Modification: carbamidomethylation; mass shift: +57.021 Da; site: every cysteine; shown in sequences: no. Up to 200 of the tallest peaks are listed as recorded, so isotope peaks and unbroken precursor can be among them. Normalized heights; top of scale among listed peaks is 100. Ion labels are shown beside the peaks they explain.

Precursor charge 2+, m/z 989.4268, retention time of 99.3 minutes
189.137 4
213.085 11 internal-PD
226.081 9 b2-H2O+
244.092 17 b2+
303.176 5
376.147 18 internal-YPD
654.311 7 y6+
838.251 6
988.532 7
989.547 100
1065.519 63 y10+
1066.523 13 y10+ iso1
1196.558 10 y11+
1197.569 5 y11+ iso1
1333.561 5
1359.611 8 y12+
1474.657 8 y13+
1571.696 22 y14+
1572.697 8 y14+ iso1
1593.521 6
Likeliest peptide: ENYPDYMPSNIFSDSAK
Reliability: 90%
Elemental formula: C87H124N20O31S
Theoretical neutral mass: 1976.8462 Da
Precursor mass error: -3.6 ppm
Bond coverage: 7 of 16
Protein match: Intermembrane lipid transfer protein VPS13D (VPS13D, Q5THJ4)
Residues: 3152-3168
Organism: Homo sapiens
Measured neutral mass: 1976.839 Da
Residues the ladder does not order: E1-N2, P8-I11, F12-K17

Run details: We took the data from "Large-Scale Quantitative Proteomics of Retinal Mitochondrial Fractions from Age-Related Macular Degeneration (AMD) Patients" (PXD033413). Material from Homo sapiens was analysed. Sample conditions: material: retinal pigment epithelium, organelle-enriched fraction; clinical group: early AMD (Minnesota Grading System stage 2). Digestion: trypsin. MS instrument: Orbitrap Fusion Lumos.